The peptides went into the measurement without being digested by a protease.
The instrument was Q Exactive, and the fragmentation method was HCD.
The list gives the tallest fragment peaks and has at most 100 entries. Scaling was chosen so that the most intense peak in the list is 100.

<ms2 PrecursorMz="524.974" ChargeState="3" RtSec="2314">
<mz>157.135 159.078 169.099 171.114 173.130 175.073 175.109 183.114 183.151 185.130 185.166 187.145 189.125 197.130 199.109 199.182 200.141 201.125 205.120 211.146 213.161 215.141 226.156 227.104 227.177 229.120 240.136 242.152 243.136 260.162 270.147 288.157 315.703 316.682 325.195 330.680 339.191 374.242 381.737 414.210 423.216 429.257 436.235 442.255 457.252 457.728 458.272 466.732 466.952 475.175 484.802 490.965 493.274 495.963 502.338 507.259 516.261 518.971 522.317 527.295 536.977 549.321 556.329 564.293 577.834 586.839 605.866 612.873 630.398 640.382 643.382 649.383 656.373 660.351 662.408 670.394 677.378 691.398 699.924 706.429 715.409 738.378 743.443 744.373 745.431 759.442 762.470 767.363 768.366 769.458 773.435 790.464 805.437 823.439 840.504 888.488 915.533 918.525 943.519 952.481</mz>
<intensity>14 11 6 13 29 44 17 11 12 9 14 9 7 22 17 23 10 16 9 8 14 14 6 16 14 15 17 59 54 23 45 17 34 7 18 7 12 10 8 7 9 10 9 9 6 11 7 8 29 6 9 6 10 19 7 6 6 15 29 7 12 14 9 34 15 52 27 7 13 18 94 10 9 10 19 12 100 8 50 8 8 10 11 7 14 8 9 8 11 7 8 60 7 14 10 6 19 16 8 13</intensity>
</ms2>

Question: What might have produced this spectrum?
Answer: SSLLEKGLDGAKKAVG 99%

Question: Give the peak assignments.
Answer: 175.073 [b2], 175.109 [y2], 260.162 [a3], 270.147 [b3-H2O], 288.157 [b3], 315.703 [y7^2], 374.242 [y4], 429.257 [y13^3], 458.272 [y10^2], 466.952 [y14^3], 495.963 [y15^3], 502.338 [y5], 518.971 [parent-H2O^3], 522.317 [y11^2], 577.834 [y12-H2O^2], 586.839 [y12^2], 630.398 [y7], 643.382 [y13^2], 691.398 [b14-NH3^2], 699.924 [y14^2], 715.409 [b7], 743.443 [y15^2], 745.431 [y8], 840.504 [y9-H2O], 915.533 [y10], 943.519 [b9]